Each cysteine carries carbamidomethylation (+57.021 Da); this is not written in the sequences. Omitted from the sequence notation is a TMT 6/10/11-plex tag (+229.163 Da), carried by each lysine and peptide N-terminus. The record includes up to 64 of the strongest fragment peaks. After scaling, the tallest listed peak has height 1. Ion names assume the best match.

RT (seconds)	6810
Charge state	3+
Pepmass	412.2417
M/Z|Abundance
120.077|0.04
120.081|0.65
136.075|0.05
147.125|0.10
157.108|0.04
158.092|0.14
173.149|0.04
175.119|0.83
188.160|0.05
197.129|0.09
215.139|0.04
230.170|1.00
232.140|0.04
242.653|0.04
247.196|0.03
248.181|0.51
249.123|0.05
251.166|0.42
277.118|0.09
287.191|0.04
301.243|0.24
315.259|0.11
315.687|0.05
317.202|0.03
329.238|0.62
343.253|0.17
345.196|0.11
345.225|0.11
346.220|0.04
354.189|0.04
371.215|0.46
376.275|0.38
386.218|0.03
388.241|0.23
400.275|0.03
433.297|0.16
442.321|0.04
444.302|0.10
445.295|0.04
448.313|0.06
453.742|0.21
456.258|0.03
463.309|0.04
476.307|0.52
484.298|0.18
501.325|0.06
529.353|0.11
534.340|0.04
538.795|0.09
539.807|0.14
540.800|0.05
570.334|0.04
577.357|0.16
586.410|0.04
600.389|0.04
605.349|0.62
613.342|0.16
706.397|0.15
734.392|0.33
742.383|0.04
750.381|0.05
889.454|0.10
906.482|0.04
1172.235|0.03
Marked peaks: 120.081 is Imm-F, 157.108 is y(1)-H2O, 158.092 is y(1)-NH3, 175.119 is y(1), 230.170 is intact tag, 242.653 is y(4)-NH3++, 249.123 is internal-FE-CO, 251.166 is y(4)++, 277.118 is internal-FE, 301.243 is a(1), 315.687 is y(5)++, 329.238 is b(1), 371.215 is y(3)-NH3, 388.241 is y(3), 448.313 is a(2), 453.742 is y(7)++, 456.258 is internal-EIGR, 476.307 is b(2), 484.298 is y(4)-NH3, 501.325 is y(4), 577.357 is a(3), 605.349 is b(3), 613.342 is y(5)-NH3, 706.397 is a(4), 734.392 is b(4), 742.383 is y(6)-NH3, 889.454 is y(7)-NH3, 906.482 is y(7)
Potential peptides: {"VFEEIGRR": "99%"}
PTMs: only the fixed ones; Molecular formula: C52[13C]4H92N15[15N]O15; Calculated mass: 1233.7033 Da; Precursor mass error: +0.0 ppm; Matched intensity: 71%; Species: Homo sapiens

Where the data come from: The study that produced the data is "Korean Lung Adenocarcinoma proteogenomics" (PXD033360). Organism(s): Homo sapiens. The sample: material: lung tissue; clinical group: never-smoker lung adenocarcinoma without EGFR or ALK alteration; extract: tryptic peptides, high-pH reversed-phase fraction, global proteome; fraction: 20. The digesting enzyme was trypsin. The instrument in this experiment was Q Exactive; ions were fragmented by HCD.